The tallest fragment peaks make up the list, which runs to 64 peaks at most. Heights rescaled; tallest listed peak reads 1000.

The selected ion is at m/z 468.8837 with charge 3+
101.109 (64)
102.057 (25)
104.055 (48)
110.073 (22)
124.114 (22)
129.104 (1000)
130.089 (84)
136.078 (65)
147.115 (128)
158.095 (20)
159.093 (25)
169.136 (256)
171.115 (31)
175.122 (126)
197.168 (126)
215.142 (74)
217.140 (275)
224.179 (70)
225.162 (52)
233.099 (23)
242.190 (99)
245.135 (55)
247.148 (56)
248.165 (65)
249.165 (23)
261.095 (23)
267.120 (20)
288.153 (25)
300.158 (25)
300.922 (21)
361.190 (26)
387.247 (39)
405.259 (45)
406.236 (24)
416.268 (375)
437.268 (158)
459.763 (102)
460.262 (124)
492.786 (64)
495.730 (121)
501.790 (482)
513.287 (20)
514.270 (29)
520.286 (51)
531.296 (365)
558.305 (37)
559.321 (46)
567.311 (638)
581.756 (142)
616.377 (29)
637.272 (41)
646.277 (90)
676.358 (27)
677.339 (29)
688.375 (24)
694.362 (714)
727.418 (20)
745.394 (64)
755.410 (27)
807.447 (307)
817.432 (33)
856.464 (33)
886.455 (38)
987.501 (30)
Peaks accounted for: 102.057 (Imm-E), 158.095 (y1-NH3), 159.093 (Imm-W), 175.122 (y1), 215.142 (a2), 288.153 (y4(2+)), 300.158 (b3), 495.730 (y8(2+)), 581.756 (y10(2+)), 637.272 (y11-H2O(2+)), 646.277 (y11(2+))
Top hit: IEGDGGWDDRER
Conf.: high
Calculated mass: 1403.6066 Da | Error: +16.1 ppm | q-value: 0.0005 | Source protein: HD domain-containing protein (CKN69_08850, A0A2R7ZVI9) | Order taken from the database: G5-D8, D9-E11

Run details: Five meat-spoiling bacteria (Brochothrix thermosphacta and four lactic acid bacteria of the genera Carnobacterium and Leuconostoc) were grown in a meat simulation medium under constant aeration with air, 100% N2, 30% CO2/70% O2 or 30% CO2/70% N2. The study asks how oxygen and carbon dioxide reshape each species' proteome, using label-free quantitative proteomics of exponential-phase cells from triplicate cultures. enzyme=trypsin. Instrument: Q Exactive HF-X; fragmentation: HCD.